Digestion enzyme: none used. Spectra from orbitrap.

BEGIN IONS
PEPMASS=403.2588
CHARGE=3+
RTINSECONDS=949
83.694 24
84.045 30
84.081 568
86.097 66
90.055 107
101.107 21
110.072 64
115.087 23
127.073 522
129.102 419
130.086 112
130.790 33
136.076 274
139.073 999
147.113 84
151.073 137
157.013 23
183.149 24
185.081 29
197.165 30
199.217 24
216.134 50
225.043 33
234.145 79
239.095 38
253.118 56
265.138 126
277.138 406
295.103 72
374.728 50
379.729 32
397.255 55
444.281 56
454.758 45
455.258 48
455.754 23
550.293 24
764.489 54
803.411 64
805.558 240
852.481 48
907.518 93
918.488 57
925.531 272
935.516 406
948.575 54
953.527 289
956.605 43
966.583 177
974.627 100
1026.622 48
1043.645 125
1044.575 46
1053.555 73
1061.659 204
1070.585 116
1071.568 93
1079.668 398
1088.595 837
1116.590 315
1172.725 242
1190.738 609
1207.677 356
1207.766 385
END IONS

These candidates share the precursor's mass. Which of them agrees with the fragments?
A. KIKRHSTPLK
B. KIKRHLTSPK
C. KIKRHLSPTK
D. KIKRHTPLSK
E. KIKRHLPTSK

Select D (KIKRHTPLSK). Ion matches (b and y): 5 for A, 4 for B, 4 for C, 8 for D and 6 for E.

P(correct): 0.99
Assignments: immonium K-NH3 = 84.081, immonium L/I = 86.097, a1 = 101.107, immonium H = 110.072, y1-H2O = 129.102, y1-NH3 = 130.086, y1 = 147.113, y2-H2O = 216.134, y2 = 234.145, precursor-H2O+++ = 397.255, y4 = 444.281, b6 = 764.489, y8-H2O = 948.575, y8 = 966.583, b8 = 974.627, b9-H2O = 1043.645, b9 = 1061.659, y9 = 1079.668, precursor = 1207.766